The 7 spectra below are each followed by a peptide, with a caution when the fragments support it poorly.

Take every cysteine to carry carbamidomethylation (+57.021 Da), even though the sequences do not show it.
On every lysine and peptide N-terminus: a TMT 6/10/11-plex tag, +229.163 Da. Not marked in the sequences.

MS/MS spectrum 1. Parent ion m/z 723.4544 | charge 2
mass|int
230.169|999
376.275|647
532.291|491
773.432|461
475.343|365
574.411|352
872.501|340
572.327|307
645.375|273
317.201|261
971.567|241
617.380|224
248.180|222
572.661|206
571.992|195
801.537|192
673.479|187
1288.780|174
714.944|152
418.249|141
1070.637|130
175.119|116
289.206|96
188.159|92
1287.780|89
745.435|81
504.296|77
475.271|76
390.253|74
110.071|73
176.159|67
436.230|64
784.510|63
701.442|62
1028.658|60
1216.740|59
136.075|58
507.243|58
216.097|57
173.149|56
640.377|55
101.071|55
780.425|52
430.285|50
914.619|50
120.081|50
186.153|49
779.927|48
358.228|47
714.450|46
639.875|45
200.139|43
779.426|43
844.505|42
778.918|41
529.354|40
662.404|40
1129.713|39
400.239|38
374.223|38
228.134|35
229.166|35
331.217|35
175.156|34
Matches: {"STNIQVVVK": "confident, 99%"}
Calculated mass: 1444.9019 Da
Mass error: -5.3 ppm
Matched peaks:
101.071	imm(Q)
200.139	NI-CO internal
216.097	TN internal
228.134	NI internal
230.169	tag ion
289.206	a1
317.201	b1
376.275	y1
390.253	a2
400.239	b2-H2O
418.249	b2
475.343	y2
504.296	a3
532.291	b3
574.411	y3
617.380	a4
645.375	b4
673.479	y4
714.450	prec-H2O++
714.944	prec-NH3++
745.435	a5
773.432	b5
784.510	y5-NH3
801.537	y5
844.505	a6
872.501	b6
914.619	y6
971.567	b7
1028.658	y7
1070.637	b8
1129.713	y8

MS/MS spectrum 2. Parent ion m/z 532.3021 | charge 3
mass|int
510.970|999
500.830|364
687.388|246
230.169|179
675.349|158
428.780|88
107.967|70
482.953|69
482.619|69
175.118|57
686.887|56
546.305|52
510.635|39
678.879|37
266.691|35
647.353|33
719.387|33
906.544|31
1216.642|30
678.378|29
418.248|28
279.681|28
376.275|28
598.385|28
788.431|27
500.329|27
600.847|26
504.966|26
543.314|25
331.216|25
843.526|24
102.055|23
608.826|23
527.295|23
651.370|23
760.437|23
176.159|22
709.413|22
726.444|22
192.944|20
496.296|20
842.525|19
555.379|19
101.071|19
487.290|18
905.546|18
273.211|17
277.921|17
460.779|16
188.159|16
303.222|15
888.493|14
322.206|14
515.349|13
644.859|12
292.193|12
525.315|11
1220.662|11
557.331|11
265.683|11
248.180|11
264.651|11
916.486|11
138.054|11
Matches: {"TSQEIQM[Oxidation]KR": "possible, 45%", "TSQELQM[Oxidation]KR": "possible, 45%"}
Matched peaks (first sequence):
101.071	imm(Q)
102.055	imm(E)
175.118	y1
230.169	tag ion
266.691	y2++
303.222	a1
331.216	b1
418.248	b2
428.780	y5-CH4SO++
460.779	y5++
510.970	prec-CH4SO+++
515.349	y2-NH3
546.305	b3
647.353	a4
675.349	b4
760.437	a5
788.431	b5
888.493	a6
916.486	b6

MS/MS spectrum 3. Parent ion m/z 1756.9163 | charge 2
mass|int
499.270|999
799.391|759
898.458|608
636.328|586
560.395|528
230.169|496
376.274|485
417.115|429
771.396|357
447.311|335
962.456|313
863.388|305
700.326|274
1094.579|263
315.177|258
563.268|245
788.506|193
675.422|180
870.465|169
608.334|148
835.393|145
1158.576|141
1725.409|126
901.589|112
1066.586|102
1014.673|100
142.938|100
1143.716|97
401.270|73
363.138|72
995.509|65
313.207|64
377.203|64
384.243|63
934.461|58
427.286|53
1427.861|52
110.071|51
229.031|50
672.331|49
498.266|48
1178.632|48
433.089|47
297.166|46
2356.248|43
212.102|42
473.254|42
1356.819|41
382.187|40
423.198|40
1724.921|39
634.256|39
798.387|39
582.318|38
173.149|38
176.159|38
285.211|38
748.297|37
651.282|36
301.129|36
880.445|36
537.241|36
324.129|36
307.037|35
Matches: {"M[Oxidation]ADHYVPVPGGPNNNNYANVELILDIAK": "confident, 99%"}
Calculated mass: 3511.8175 Da
Mass error: +0.1 ppm
Matched peaks:
110.071	imm(H)
212.102	PGG internal
230.169	tag ion
324.129	ADH internal
376.274	y1
377.203	b1
384.243	b2-CH4SO
423.198	PGGPN internal
447.311	y2
499.270	b3-CH4SO
537.241	PGGPNN internal
560.395	y3
563.268	b3
636.328	b4-CH4SO
672.331	a4
675.422	y4
700.326	b4
788.506	y5
799.391	b5-CH4SO
835.393	a5
863.388	b5
898.458	b6-CH4SO
901.589	y6
934.461	a6
962.456	b6
995.509	b7-CH4SO
1014.673	y7
1094.579	b8-CH4SO
1143.716	y8
1158.576	b8
1356.819	y10
1427.861	y11
1724.921	prec-CH4SO++
1725.409	prec-CH4SO++ iso1

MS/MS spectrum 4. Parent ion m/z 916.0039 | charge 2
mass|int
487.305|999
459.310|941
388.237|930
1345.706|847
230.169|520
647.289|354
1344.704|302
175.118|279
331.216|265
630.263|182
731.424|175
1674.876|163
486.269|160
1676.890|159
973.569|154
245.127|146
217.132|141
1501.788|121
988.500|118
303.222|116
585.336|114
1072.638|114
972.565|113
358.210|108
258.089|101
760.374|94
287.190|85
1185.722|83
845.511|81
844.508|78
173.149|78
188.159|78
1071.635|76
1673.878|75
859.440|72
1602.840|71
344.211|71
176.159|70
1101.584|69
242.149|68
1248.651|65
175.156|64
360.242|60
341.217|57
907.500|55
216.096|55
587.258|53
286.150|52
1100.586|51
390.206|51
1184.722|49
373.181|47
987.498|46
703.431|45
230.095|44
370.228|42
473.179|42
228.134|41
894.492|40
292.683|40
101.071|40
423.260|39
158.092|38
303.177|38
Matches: {"TGVPFLQVIPCSQR": "confident, 99%"}
Calculated mass: 1830.0025 Da
Mass error: -5.0 ppm
Matched peaks:
101.071	imm(Q)
158.092	y1-NH3
175.118	y1
216.096	SQ internal
217.132	PF-CO internal
228.134	QV internal
230.095	PC-CO internal
230.169	tag ion
242.149	LQ internal
245.127	PF internal
258.089	PC internal
286.150	y2-NH3
303.177	y2
303.222	a1
331.216	b1
341.217	LQV internal
358.210	PFL internal
360.242	a2
370.228	b2-H2O
373.181	y3-NH3
388.237	b2
390.206	y3
459.310	a3
473.179	PCSQ internal
486.269	PFLQ internal
487.305	b3
585.336	PFLQV internal
630.263	y5-NH3
647.289	y5
703.431	a5
731.424	b5
760.374	y6
844.508	b6
845.511	b6 iso1
859.440	y7
972.565	b7
987.498	y8
1071.635	b8
1100.586	y9
1101.584	y9 iso1
1184.722	b9
1344.704	y11

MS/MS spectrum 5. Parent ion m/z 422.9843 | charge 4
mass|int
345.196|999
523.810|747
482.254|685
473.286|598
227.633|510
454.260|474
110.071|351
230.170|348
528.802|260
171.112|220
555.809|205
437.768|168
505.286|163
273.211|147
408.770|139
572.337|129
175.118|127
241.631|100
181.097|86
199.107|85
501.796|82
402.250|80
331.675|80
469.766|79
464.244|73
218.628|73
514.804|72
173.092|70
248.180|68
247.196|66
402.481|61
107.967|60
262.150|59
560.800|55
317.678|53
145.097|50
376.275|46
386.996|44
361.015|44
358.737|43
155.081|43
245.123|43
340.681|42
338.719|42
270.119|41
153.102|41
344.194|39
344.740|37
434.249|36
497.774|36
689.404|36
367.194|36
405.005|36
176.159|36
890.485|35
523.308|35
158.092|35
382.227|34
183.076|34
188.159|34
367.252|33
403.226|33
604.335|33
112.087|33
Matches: {"DHPTAATKM[Oxidation]SR": "confident, 99%"}
Calculated mass: 1687.9081 Da
Mass error: -0.0 ppm
Matched peaks:
110.071	imm(H)
112.087	imm(R-NH3)
145.097	TA-CO internal
155.081	TA-H2O internal
158.092	y1-NH3
171.112	PT-CO internal
173.092	TA internal
175.118	y1
181.097	PT-H2O internal
199.107	PT internal
230.170	tag ion
241.631	b2++
245.123	y2-NH3
262.150	y2
331.675	b4-H2O++
340.681	b4++
345.196	b1
367.194	b5-H2O++
402.250	y5-CH4SO++
403.226	y9+++
434.249	y5++
437.768	y6-CH4SO++
454.260	a2
464.244	b2-H2O
469.766	y6++
473.286	y7-CH4SO++
482.254	b2
505.286	y7++
523.810	y8-CH4SO++
555.809	y8++
572.337	y9-CH4SO++
604.335	y9++

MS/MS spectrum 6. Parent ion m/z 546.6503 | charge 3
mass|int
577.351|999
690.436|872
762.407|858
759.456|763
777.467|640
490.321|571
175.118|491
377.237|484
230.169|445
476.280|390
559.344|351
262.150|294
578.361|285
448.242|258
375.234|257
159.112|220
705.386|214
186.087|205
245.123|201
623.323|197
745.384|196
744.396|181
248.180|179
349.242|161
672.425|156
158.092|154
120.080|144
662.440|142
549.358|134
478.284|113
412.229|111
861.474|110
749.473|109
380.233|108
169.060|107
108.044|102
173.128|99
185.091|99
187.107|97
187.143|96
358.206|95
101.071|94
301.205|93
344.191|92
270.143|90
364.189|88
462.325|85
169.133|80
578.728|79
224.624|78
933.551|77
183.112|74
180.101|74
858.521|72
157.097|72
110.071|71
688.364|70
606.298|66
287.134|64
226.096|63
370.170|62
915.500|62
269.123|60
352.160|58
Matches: {"FLSLSVGQTTLSR": "confident, 99%"}
Calculated mass: 1636.9351 Da
Mass error: -3.7 ppm
Matched peaks:
101.071	imm(Q)
120.080	imm(F)
157.097	VG internal
158.092	y1-NH3
159.112	SV-CO internal
175.118	y1
186.087	GQ internal
187.107	SV internal
230.169	tag ion
245.123	y2-NH3
262.150	y2
269.123	GQT-H2O internal
287.134	GQT internal
344.191	y6-H2O++
349.242	a1
358.206	y3-NH3
375.234	y3
377.237	b1
462.325	a2
476.280	y4
490.321	b2
549.358	a3
559.344	b3-H2O
577.351	b3
662.440	a4
672.425	b4-H2O
688.364	y6-NH3
690.436	b4
705.386	y6
744.396	y7-H2O
745.384	y7-NH3
749.473	a5
759.456	b5-H2O
762.407	y7
777.467	b5
858.521	b6-H2O
861.474	y8
933.551	b7

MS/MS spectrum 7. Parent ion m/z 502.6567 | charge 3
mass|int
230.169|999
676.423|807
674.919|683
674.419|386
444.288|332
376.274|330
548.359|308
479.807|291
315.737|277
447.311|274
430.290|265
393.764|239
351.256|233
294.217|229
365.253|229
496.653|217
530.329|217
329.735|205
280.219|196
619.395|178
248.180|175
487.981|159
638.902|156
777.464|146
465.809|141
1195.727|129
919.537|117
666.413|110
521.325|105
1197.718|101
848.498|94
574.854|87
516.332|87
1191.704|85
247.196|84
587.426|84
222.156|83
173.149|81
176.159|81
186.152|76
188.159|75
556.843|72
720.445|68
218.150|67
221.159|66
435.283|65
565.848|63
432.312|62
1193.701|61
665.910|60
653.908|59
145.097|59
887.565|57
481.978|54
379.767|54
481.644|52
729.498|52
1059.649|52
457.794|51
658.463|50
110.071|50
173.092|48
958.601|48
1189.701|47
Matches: {"KAAGTATAK": "confident, 99%"}
Calculated mass: 1504.9546 Da
Mass error: -4.2 ppm
Matched peaks:
145.097	TA-CO internal
173.092	TA internal
230.169	tag ion
294.217	b1++
329.735	b2++
365.253	b3++
376.274	y1
393.764	b4++
435.283	b5-H2O++
444.288	b5++
447.311	y2
479.807	b6++
496.653	prec-H2O+++
521.325	b7-H2O++
530.329	b7++
548.359	y3
556.843	b8-H2O++
565.848	b8++
587.426	b1
619.395	y4
658.463	b2
720.445	y5
729.498	b3
777.464	y6
848.498	y7
887.565	b5
919.537	y8
958.601	b6
1059.649	b7

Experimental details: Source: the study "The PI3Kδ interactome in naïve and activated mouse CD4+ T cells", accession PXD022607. Species sampled: Mus musculus. Conditions of this sample: material: CD4+ T cell blasts; extract: streptavidin affinity purification; mixed: p110δ-AviTag vs control pull-down, unstimulated vs TCR-stimulated. Proteolysis: trypsin. Acquisition details: instrument Q Exactive Plus, fragmentation HCD.